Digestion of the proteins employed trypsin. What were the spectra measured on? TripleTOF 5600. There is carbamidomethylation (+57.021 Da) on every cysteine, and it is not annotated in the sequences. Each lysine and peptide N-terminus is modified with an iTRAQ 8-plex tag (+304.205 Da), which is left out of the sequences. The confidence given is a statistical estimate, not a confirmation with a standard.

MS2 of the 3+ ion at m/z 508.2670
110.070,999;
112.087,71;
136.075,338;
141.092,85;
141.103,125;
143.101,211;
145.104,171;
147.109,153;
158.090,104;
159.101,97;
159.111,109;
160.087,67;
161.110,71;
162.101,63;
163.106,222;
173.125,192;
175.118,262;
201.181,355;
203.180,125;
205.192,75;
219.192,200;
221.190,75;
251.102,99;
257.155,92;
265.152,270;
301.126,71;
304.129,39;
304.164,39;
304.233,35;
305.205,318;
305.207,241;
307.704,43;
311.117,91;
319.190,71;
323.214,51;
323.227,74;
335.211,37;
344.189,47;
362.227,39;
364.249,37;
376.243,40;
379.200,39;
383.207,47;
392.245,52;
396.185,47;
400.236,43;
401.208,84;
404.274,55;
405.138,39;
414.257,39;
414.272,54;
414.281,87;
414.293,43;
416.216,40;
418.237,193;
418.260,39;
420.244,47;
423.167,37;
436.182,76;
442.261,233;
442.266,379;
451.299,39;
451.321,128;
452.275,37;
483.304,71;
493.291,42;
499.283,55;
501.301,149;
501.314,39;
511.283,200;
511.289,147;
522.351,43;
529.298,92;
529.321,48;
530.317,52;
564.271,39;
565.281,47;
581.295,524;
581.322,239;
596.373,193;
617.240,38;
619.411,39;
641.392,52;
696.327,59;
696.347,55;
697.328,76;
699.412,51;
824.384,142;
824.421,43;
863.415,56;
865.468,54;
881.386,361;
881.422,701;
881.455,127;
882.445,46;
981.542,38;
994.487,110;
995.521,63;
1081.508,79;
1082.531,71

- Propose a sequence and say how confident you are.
  HSIGGADYGSVR (confidence 0.99)

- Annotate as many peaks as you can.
  110.070 → imm H
581.295 → y5
442.266 → b1
136.075 → imm Y
265.152 → b2(2+)
175.118 → y1
418.237 → y4
511.289 → b2-18
824.384 → y8
994.487 → y10
158.090 → y1-17
529.298 → b2
257.155 → y2-17
414.281 → a1
401.208 → y4-17
1081.508 → y11
112.087 → imm R-17
696.327 → y6
699.412 → b4
344.189 → y3-17
400.236 → y4-18
501.314 → a2
564.271 → y5-17